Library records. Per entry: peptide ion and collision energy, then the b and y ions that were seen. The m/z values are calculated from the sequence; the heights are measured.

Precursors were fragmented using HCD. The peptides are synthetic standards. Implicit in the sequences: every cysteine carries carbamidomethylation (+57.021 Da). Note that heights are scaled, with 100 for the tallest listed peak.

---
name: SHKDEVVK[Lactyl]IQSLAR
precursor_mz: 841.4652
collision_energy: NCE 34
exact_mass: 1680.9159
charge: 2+
peak_mz: [175.119, 225.098, 353.193, 446.272, 468.220, 574.331, 597.263, 687.415, 696.331, 729.420, 795.400, 797.949, 887.531, 986.599, 995.516, 1085.668, 1108.600, 1214.710, 1329.737, 1457.832]
height: [28.8, 98.9, 10.9, 11.4, 14.3, 15.2, 18.3, 19.6, 20.3, 24.4, 12.7, 15.2, 46.9, 55.5, 7.6, 32.9, 6.5, 38.6, 100.0, 58.7]
ann: ["y1", "b2", "b3", "y4", "b4", "y5", "b5", "y6", "b6", "y12²⁺", "b7", "y13²⁺", "y7", "y8", "b8", "y9", "b9", "y10", "y11", "y12"]

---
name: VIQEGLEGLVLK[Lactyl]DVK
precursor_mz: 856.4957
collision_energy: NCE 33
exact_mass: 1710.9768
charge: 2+
peak_mz: [147.113, 213.160, 246.181, 341.218, 361.208, 470.261, 527.282, 561.324, 640.366, 674.408, 769.409, 773.477, 826.430, 886.561, 939.515, 943.582, 1038.583, 1072.625, 1185.709, 1242.730, 1371.773, 1499.832]
height: [24.9, 36.7, 28.6, 52.1, 33.3, 11.1, 12.3, 53.2, 6.1, 56.0, 2.9, 45.5, 6.3, 16.2, 6.7, 100.0, 3.1, 65.7, 20.7, 68.3, 48.4, 9.9]
ann: ["y1", "b2", "y2", "b3", "y3", "b4", "b5", "y4", "b6", "y5", "b7", "y6", "b8", "y7", "b9", "y8", "b10", "y9", "y10", "y11", "y12", "y13"]

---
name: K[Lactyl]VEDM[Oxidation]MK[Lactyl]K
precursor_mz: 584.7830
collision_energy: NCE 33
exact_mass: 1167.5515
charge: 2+
peak_mz: [147.113, 300.192, 347.229, 429.234, 478.269, 544.261, 625.305, 691.297, 740.332, 822.337, 869.374, 968.443, 1022.453]
height: [18.0, 22.8, 26.4, 7.6, 12.5, 4.1, 15.5, 4.0, 21.5, 3.4, 100.0, 29.5, 0.7]
ann: ["y1", "b2", "y2", "b3", "y3", "b4", "y4", "b5", "y5", "b6", "y6", "y7", "b7"]

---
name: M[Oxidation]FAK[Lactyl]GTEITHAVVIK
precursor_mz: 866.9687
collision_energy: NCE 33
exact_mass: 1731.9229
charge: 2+
peak_mz: [147.113, 260.197, 295.111, 359.265, 366.148, 458.334, 529.371, 566.264, 584.340, 602.787, 623.286, 638.306, 666.430, 684.398, 687.840, 719.917, 724.333, 767.477, 880.561, 1009.604, 1110.652, 1167.673, 1204.567, 1275.604, 1367.789, 1374.672, 1438.826, 1473.741]
height: [23.3, 25.7, 87.1, 21.0, 100.0, 11.4, 14.8, 12.9, 2.0, 2.6, 2.6, 11.0, 15.7, 6.3, 2.7, 7.9, 2.2, 22.4, 11.4, 9.9, 14.7, 90.0, 4.4, 4.4, 35.7, 6.8, 18.6, 4.7]
ann: ["y1", "y2", "b2", "y3", "b3", "y4", "y5", "b4", "y11²⁺", "b10²⁺", "b5", "b11²⁺", "y6", "y12²⁺", "b12²⁺", "y13²⁺", "b6", "y7", "y8", "y9", "y10", "y11", "b10", "b11", "y12", "b12", "y13", "b13"]

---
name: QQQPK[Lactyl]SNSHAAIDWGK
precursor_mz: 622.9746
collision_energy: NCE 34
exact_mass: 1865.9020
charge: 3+
peak_mz: [147.113, 204.134, 257.124, 345.184, 385.183, 390.214, 449.233, 492.749, 505.241, 549.770, 593.286, 618.325, 682.352, 689.362, 693.344, 741.870, 760.399, 897.458, 984.490, 1098.533, 1185.565]
height: [43.0, 54.3, 41.3, 5.3, 16.2, 97.2, 11.2, 5.2, 37.5, 3.7, 29.7, 15.0, 3.8, 30.5, 26.6, 100.0, 46.4, 13.4, 9.1, 10.2, 28.6]
ann: ["y1", "y2", "b2", "y6²⁺", "b3", "y3", "y8²⁺", "y9²⁺", "y4", "y10²⁺", "y11²⁺", "y5", "b5", "y6", "y12²⁺", "y13²⁺", "y7", "y8", "y9", "y10", "y11"]

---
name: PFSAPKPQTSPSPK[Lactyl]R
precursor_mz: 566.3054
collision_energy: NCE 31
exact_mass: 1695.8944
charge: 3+
peak_mz: [175.119, 236.648, 245.128, 280.164, 328.690, 332.160, 363.203, 403.198, 472.288, 477.756, 500.250, 521.272, 535.285, 599.333, 647.859, 656.373, 683.378, 725.398, 726.894, 743.405, 800.428, 844.452, 972.511, 1041.536, 1069.564, 1225.621, 1294.711]
height: [100.0, 1.9, 50.6, 0.3, 16.6, 24.3, 5.9, 9.4, 13.1, 3.4, 11.7, 1.9, 50.5, 0.6, 44.6, 55.2, 15.3, 3.4, 82.0, 33.4, 55.8, 24.1, 2.1, 0.8, 61.0, 0.6, 5.7]
ann: ["y1", "y3²⁺", "b2", "y4²⁺", "y5²⁺", "b3", "b7²⁺", "b4", "y3", "b9²⁺", "b5", "b10²⁺", "y9²⁺", "y10²⁺", "y11²⁺", "y5", "y12²⁺", "b7", "y13²⁺", "y6", "y14²⁺", "y7", "y8", "b10", "y9", "b12", "y11"]

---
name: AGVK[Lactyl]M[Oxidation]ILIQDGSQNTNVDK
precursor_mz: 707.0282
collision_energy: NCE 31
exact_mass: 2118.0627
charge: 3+
peak_mz: [129.066, 147.113, 228.134, 262.140, 288.147, 345.674, 361.208, 401.231, 475.251, 575.286, 576.299, 603.273, 688.370, 690.342, 801.454, 818.400, 846.417, 905.432, 914.538, 929.472, 946.475, 962.454, 1077.481, 1157.623, 1205.539, 1318.623]
height: [13.6, 100.0, 41.6, 67.5, 45.4, 3.3, 22.2, 14.4, 44.8, 60.6, 61.4, 8.5, 75.9, 88.2, 77.6, 29.8, 1.8, 10.7, 3.8, 14.2, 8.6, 46.1, 39.0, 3.8, 39.0, 5.1]
ann: ["b2", "y1", "b3", "y2", "b5²⁺", "y6²⁺", "y3", "b7²⁺", "y4", "b5", "y5", "y11²⁺", "b6", "y6", "b7", "y7", "y15²⁺", "y8", "b8", "b17²⁺", "y16²⁺", "y9", "y10", "b10", "y11", "y12"]

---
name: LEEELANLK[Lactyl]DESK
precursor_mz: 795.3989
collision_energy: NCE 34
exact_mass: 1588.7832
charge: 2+
peak_mz: [147.113, 234.145, 243.134, 372.177, 478.214, 501.219, 678.330, 791.415, 905.457, 976.495, 1089.579, 1218.621, 1347.664]
height: [50.9, 19.0, 93.8, 38.7, 38.9, 18.8, 45.3, 20.5, 75.0, 100.0, 48.2, 40.3, 32.1]
ann: ["y1", "y2", "b2", "b3", "y4", "b4", "y5", "y6", "y7", "y8", "y9", "y10", "y11"]

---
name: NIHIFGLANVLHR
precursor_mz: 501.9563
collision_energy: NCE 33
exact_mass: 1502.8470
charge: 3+
peak_mz: [156.593, 175.119, 213.135, 228.134, 262.669, 312.178, 313.176, 355.209, 365.193, 425.262, 478.277, 513.796, 524.330, 625.346, 638.373, 682.367, 709.410, 795.451, 866.488, 879.516, 980.531, 1026.584]
height: [5.0, 100.0, 5.5, 6.1, 6.6, 37.9, 8.9, 6.6, 37.6, 82.6, 19.8, 5.6, 32.7, 11.9, 46.2, 35.9, 28.0, 29.2, 14.7, 11.0, 10.1, 21.7]
ann: ["y2²⁺", "y1", "y3²⁺", "b2", "y4²⁺", "y2", "b5²⁺", "y6²⁺", "b3", "y3", "b4", "y9²⁺", "y4", "b5", "y5", "b6", "y6", "b7", "b8", "y8", "b9", "y9"]

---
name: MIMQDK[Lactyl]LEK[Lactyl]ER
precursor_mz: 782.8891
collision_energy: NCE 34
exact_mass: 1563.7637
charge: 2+
peak_mz: [175.119, 245.132, 304.162, 376.172, 504.231, 504.278, 595.307, 619.258, 633.320, 660.827, 746.404, 819.374, 946.520, 1061.547, 1189.606, 1320.646, 1433.730]
height: [32.0, 74.5, 18.4, 7.9, 1.9, 38.3, 2.7, 1.9, 60.4, 3.6, 63.5, 2.0, 63.5, 100.0, 64.9, 95.6, 5.1]
ann: ["y1", "b2", "y2", "b3", "b4", "y3", "y8²⁺", "b5", "y4", "y9²⁺", "y5", "b6", "y6", "y7", "y8", "y9", "y10"]

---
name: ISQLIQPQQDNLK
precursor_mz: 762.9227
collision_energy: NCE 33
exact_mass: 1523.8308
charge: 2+
peak_mz: [147.113, 201.123, 260.197, 329.182, 374.240, 442.266, 489.267, 555.350, 617.325, 745.384, 842.437, 970.495, 1083.579, 1196.663]
height: [11.5, 7.6, 3.3, 48.7, 4.6, 28.7, 4.7, 6.0, 12.1, 5.1, 100.0, 8.8, 23.0, 9.4]
ann: ["y1", "b2", "y2", "b3", "y3", "b4", "y4", "b5", "y5", "y6", "y7", "y8", "y9", "y10"]